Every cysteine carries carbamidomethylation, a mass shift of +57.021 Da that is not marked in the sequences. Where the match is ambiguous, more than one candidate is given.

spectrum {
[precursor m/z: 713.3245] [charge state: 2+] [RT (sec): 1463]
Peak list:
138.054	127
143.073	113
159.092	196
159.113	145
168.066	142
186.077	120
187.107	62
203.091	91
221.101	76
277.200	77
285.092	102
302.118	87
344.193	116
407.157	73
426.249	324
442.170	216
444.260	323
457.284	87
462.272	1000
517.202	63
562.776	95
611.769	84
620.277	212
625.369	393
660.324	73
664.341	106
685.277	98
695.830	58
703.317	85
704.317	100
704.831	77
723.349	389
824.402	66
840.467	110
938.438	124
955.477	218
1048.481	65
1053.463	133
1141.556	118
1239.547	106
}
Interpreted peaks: 442.17 is y3 +S(+79.97)QK, 723.35 is y6 +PAI, 824.40 is y7 +T, 938.44 is y8 +N, 1053.46 is y9 +D, 1239.55 is y10 +W, 620.28 is y10^2, 187.11 is b2 +SV, 703.32 is b6, 344.19 is y3-H3PO4, 457.28 is y4-H3PO4, 625.37 is y6-H3PO4, 840.47 is y8-H3PO4, 955.48 is y9-H3PO4, 1141.56 is y10-H3PO4, 611.77 is y10-NH3^2, 159.11 is a2, 664.34 is prec-H3PO4^2, 704.32 is prec-H2O^2, 159.09 is W immonium
Proposed peptide: SVWDNTPAIS(+79.97)QK (prob. 0.99)
Elemental formula: C59H93N16O23P
Precursor mass error: +0.5 ppm
Share of listed intensity explained: 49%
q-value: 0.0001
Precursor neutral mass: 1424.634 Da
Order taken from the database: S1-V2, P7-I9, S10-K12

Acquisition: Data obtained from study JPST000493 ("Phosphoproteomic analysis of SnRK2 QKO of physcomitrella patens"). The digesting enzyme was trypsin. Data were collected on TripleTOF 5600.